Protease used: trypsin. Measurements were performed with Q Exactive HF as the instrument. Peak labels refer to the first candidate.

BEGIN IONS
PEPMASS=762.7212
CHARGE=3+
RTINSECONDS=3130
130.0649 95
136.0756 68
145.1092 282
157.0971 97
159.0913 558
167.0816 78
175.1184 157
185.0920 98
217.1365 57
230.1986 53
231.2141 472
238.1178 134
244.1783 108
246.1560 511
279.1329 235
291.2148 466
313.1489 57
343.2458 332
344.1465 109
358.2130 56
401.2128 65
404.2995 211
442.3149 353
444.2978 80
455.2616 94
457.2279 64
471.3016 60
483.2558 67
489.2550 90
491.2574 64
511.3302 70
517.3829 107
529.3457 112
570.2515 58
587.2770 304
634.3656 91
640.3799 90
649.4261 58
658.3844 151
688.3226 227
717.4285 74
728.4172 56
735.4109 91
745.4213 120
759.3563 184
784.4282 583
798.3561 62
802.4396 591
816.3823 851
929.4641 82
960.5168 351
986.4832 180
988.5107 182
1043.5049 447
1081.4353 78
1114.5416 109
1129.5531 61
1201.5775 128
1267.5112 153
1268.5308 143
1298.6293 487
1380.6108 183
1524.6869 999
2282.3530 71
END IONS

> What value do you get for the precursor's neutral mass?
Multiplying (m/z − 1.00728) by 3 gives a neutral mass of 2285.142 Da.

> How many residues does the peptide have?
The peptide has 22 residues.

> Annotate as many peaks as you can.
175.1184: y1
246.1560: y2
587.2770: y5
688.3226: y6
759.3563: y7
816.3823: y8
929.4641: y9
986.4832: y10
1043.5049: y11
1114.5416: y12
1201.5775: y13
1298.6293: y14
244.1783: b1
343.2458: b2
442.3149: b3
529.3457: b4
658.3844: b5
745.4213: b6
802.4396: b7
988.5107: b8
570.2515: y5-NH3
1524.6869: y16-NH3
511.3302: b4-H2O
640.3799: b5-H2O
784.4282: b7-H2O
717.4285: a6
157.0971: int PS-CO
167.0816: int PS-H2O
185.0920: int PS
313.1489: int PSAG
483.2558: int PSAGGL
159.0913: immonium W
145.1092: whole tag

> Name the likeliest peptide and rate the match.
[iTRAQ4plex]-VVVSESGWPSAGGLGATPEN[Deamidated]AR (confident)

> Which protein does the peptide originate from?
Glucan endo-1,3-beta-D-glucosidase (TRITD_3Bv1G259870, A0A9R1QXJ3, Triticum turgidum), residues 264 to 285; the same sequence is also encoded elsewhere (other genes: 2).